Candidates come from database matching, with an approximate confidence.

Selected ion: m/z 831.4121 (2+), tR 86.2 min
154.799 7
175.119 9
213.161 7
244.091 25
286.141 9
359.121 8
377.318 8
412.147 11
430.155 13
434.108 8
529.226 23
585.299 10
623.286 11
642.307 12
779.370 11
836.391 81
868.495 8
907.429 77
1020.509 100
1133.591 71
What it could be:
* AGDADVILAGGVESMTR	99%
Modified residues: none; Bonds covered: 9 of 16; Order not shown by the fragments: A1-D3, A4-D5, G11-V12, E13-T16
Peak identities: {"y(1)": 175.119, "int VI": 213.161, "b(3)": 244.091, "int ADV": 286.141, "int GDAD": 359.121, "b(5)-18": 412.147, "b(5)": 430.155, "b(6)": 529.226, "y(5)": 623.286, "b(7)": 642.307, "y(7)": 779.370, "y(8)": 836.391, "y(9)": 907.429, "y(10)": 1020.509, "y(11)": 1133.591}

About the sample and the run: The biological material was derived from Microbacterium sp. Shotgun proteomics of the bacterium Microbacterium sp. Viu2A exposed to 10 µM uranyl nitrate versus an unexposed control. Cells were sampled 30 min, 4 h and 24 h after exposure, and proteins were identified against a database derived from the strain's complete genome. The sample: strain: Viu2A. The protein sample was treated with trypsin for digestion. The instrument was Q Exactive HF.